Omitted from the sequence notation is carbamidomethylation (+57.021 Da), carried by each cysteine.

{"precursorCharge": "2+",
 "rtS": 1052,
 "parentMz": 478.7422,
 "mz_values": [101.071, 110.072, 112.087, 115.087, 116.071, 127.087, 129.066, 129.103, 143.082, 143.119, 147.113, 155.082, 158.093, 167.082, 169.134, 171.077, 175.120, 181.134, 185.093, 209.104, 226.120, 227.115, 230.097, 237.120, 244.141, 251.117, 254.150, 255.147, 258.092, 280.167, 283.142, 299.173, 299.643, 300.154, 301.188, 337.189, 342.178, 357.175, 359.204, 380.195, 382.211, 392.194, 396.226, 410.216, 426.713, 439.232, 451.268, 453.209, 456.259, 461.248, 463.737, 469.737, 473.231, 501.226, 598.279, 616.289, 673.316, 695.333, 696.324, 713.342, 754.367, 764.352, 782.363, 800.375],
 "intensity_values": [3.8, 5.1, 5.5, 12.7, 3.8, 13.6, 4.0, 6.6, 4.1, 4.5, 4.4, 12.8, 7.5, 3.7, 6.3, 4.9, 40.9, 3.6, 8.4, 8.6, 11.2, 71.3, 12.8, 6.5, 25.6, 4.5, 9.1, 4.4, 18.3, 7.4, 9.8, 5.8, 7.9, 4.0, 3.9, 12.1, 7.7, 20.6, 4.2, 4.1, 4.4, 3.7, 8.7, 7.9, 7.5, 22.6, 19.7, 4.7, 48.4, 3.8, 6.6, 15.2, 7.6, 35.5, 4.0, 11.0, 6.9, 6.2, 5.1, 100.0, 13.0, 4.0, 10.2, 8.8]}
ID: SRPCPPSR [0.99]
Chemical formula: C38H65N15O12S | Share of listed intensity explained: 67% | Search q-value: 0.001 | Residues whose order the peaks leave open: S1-R2
Marked peaks: y1 = 175.120, y3 = 359.204, y4 = 456.259, y5 = 616.289, y6 = 713.342, y6^2+ = 357.175, b2 = 244.141, b4 = 501.226, b4^2+ = 251.117, b5 = 598.279, b5^2+ = 299.643, b6 = 695.333, b7 = 782.363, y1-NH3 = 158.093, y3-NH3 = 342.178, y4-NH3 = 439.232, y7-NH3^2+ = 426.713, b2-NH3 = 227.115, b7-H2O = 764.352, a4 = 473.231, a7 = 754.367, p-H2O^2+ = 469.737, internal PS-H2O = 167.082, internal PS = 185.093, internal PC-CO = 230.097, internal PC = 258.092, imm R-NH3 = 112.087

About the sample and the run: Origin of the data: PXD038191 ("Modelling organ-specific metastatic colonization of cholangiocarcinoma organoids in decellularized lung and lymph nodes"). This sample is of Homo sapiens origin. Protease used: trypsin. Instrument = Orbitrap Fusion Lumos; fragmentation = HCD.